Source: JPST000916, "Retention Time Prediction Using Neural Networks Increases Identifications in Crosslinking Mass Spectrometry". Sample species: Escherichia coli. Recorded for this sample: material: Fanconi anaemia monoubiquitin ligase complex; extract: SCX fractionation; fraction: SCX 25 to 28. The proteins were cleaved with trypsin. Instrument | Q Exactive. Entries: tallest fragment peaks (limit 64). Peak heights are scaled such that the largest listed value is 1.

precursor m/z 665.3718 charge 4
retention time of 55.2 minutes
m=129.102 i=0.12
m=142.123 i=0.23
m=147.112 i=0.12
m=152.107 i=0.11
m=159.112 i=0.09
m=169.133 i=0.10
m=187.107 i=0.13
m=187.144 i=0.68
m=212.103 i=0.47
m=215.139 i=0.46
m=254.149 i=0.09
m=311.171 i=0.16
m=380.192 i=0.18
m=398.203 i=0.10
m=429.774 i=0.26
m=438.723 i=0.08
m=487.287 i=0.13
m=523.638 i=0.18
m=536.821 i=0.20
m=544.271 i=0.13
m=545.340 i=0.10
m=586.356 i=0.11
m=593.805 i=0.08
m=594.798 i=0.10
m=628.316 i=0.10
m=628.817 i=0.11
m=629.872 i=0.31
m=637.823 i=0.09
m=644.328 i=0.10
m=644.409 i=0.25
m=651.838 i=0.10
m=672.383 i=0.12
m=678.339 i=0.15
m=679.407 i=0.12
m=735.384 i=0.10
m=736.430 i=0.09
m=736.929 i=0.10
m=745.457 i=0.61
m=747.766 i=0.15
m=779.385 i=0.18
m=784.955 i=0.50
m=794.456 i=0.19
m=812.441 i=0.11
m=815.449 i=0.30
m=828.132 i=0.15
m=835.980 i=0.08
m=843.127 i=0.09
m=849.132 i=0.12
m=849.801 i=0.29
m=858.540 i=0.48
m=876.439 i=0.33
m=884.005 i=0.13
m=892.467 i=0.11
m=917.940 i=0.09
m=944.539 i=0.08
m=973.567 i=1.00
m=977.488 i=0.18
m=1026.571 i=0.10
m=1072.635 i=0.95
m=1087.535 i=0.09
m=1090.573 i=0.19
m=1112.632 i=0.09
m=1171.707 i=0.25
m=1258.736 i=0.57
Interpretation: LTGM(+15.99)AFRVPTPNVSVVDLTVRLEK
Certainty: 0.99
Also possible: -
Theoretical neutral mass: 2657.4575 Da; Mass error: +0.2 ppm; Matched intensity: 71%; Bonds covered: 15 of 23; Organism: Escherichia coli; Neutral mass: 2657.458 Da; Order taken from the database: G3-V8, P9-T10, R21-E23
Identified fragments: y1-H2O+ (129.10), y1+ (147.11), internal VS-CO (159.11), internal VS (187.11), a2+ (187.14), internal PN (212.10), b2+ (215.14), b3-H2O+ (254.15), internal PNV (311.17), internal PNVS (398.20), y7++ (429.77), y8++ (487.29), y14+++ (523.64), y9++ (536.82), y4+ (545.34), y10++ (586.36), y11++ (629.87), y5+ (644.41), y12++ (679.41), b14-H2O++ (735.38), y13++ (736.43), y13++ isotope (736.93), y6+ (745.46), y14++ (784.96), y22+++ (815.45), y23+++ (849.13), y7+ (858.54), y16++ (884.01), b8+ (892.47), y8+ (973.57), b10-CH4SO+ (1026.57), y9+ (1072.64), b10+ (1090.57), y10+ (1171.71), y11+ (1258.74)